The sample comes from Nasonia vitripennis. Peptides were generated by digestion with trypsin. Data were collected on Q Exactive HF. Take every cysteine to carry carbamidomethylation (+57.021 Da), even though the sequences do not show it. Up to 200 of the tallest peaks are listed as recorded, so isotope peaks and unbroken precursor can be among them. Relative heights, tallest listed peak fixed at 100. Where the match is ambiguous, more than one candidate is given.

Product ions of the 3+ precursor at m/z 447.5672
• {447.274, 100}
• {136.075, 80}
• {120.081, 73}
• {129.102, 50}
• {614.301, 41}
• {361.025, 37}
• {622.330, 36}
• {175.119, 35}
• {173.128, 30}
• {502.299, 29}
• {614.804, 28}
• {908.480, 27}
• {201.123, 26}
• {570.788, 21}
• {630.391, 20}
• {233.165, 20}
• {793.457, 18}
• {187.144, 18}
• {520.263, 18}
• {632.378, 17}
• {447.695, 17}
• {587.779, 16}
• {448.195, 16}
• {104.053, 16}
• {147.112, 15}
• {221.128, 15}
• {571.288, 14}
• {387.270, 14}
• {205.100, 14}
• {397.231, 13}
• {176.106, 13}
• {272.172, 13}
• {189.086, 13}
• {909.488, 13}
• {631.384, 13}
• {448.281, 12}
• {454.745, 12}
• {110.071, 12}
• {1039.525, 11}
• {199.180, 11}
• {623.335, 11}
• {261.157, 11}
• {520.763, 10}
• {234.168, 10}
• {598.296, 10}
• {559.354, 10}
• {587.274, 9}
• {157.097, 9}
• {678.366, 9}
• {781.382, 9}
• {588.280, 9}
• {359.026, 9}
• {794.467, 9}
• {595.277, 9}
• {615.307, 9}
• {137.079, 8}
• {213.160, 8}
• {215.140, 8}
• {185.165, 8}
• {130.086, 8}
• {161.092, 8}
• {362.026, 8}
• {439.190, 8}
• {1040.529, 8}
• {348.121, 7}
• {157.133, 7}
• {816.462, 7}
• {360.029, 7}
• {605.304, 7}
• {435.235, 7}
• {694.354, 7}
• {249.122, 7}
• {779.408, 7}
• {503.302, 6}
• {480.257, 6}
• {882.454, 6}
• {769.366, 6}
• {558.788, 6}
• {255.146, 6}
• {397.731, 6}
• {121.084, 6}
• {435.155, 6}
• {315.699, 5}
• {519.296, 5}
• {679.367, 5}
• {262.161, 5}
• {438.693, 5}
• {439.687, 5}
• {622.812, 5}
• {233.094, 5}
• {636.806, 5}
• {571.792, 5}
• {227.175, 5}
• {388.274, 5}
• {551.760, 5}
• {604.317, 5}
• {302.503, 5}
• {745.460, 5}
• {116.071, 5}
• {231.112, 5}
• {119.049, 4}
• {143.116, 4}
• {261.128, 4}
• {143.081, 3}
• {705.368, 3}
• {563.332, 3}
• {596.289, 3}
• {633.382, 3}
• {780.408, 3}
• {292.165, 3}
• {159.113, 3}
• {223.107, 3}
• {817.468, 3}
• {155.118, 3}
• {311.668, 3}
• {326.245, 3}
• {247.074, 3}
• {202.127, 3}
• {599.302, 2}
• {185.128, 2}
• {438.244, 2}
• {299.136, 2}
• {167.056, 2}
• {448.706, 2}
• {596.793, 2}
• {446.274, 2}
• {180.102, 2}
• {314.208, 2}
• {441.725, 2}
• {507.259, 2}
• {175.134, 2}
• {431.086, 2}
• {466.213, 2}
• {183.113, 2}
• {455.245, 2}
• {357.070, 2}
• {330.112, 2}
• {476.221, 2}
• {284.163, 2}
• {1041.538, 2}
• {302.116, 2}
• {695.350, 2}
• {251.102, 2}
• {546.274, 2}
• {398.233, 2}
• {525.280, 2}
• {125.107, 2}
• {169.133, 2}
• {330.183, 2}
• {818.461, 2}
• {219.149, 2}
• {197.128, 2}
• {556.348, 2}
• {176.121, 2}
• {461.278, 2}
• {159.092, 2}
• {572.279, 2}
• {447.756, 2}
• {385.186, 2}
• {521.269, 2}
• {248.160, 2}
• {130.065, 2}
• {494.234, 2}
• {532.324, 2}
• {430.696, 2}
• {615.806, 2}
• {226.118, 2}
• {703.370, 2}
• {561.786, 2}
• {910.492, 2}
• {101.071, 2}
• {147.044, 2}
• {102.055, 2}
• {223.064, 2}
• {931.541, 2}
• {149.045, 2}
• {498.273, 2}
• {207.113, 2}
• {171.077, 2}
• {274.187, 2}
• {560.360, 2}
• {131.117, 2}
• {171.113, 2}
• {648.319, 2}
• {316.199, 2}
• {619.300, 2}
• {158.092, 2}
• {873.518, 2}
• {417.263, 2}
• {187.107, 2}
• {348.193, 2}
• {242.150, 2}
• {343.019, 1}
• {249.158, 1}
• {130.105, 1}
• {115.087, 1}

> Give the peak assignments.
175.119 y1
274.187 y2
387.270 y3
502.299 y4
630.391 y5
315.699 y5(2+)
793.457 y6
397.231 y6(2+)
908.480 y7
454.745 y7(2+)
1039.525 y8
520.263 y8(2+)
570.788 y9(2+)
614.301 y10(2+)
201.123 b2
158.092 y1-17
561.786 y9-18(2+)
605.304 y10-18(2+)
183.113 b2-18
284.163 b3-18
173.128 a2
330.112 internal TMD-18
348.121 internal TMD
435.155 internal STMD
104.053 imm(M)
136.075 imm(Y)
137.079 imm(Y) iso1
176.121 y1 iso1
202.127 b2 iso1
316.199 y5(2+) iso1
388.274 y3 iso1
397.731 y6(2+) iso1
398.233 y6(2+) iso2
455.245 y7(2+) iso1
503.302 y4 iso1
520.763 y8(2+) iso1
521.269 y8(2+) iso2
571.288 y9(2+) iso1
571.792 y9(2+) iso2
614.804 y10(2+) iso1
615.307 y10(2+) iso2
615.806 y10(2+) iso3
909.488 y7 iso1
910.492 y7 iso2
1040.529 y8 iso1
1041.538 y8 iso2

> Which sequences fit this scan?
{"LSTMDYKDIVR": "99%"}
Further peaks fit a co-eluting peptide: FTVLLM(+15.99)PSGPHK, 3+, precursor 448.24. Ions: y1 147.112, b2 249.122, b3 348.193, y4 438.244, b4 461.278, y5 525.280, y6 622.330, y7 769.366, y8 882.454